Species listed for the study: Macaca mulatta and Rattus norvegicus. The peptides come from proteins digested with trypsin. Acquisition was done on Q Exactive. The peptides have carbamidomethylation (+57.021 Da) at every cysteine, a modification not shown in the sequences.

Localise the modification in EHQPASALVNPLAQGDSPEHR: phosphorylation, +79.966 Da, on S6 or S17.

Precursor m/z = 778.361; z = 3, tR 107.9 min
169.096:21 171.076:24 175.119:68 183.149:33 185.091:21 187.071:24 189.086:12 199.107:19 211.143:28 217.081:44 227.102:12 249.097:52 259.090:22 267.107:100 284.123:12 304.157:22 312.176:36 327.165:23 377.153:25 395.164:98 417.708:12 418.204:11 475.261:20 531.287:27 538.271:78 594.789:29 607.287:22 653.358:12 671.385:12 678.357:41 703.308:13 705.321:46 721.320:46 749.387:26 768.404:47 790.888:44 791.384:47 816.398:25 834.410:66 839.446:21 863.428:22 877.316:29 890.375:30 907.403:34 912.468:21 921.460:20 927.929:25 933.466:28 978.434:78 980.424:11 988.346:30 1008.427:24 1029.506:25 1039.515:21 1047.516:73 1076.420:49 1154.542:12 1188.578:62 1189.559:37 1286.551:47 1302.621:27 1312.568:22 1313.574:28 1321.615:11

The site is S17, and the peptide is written EHQPASALVNPLAQGDS(+79.97)PEHR. The assignment to S17 agrees with b8 at 834.410, b10 at 1047.516 and y9 at 1076.420, while the assignment to S6 does not.

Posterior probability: 99%
Annotated peaks: int(PA) = 169.10 | y1 = 175.12 | int(PL-28) = 183.15 | int(PE-28) = 199.11 | int(PL) = 211.14 | int(PE) = 227.10 | b2-18 = 249.10 | b2 = 267.11 | y2 = 312.18 | int(PASA) = 327.17 | b3-18 = 377.15 | b3 = 395.16 | b8(2+) = 417.71 | y4 = 538.27 | y11-98(2+) = 594.79 | y5-98 = 607.29 | b7-18 = 703.31 | b7 = 721.32 | b8-18 = 816.40 | b8 = 834.41 | y7 = 877.32 | y8-98 = 907.40 | b9 = 933.47 | y9-98 = 978.43 | y8-17 = 988.35 | b10-18 = 1029.51 | b10 = 1047.52 | y9 = 1076.42 | y11-98 = 1188.58 | y11 = 1286.55 | y12-98 = 1302.62